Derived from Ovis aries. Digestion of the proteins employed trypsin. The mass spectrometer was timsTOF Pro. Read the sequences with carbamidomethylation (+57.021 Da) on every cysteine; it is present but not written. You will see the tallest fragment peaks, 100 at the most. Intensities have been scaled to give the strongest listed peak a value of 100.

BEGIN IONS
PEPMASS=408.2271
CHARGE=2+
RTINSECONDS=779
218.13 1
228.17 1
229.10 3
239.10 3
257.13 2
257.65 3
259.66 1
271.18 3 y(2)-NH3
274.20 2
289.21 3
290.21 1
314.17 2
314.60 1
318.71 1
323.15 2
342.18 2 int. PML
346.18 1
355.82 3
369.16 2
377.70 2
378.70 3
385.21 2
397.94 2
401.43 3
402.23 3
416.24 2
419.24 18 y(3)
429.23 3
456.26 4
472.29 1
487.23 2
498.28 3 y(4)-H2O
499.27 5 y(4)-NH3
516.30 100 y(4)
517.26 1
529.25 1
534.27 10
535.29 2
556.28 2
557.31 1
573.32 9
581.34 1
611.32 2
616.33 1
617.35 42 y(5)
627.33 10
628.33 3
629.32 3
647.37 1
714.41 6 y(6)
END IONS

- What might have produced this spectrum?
  TPTPMLR (prob. 98%)

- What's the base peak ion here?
  mz=516.30; ion=y(4); description=the last 4 residues (PMLR), charge 1+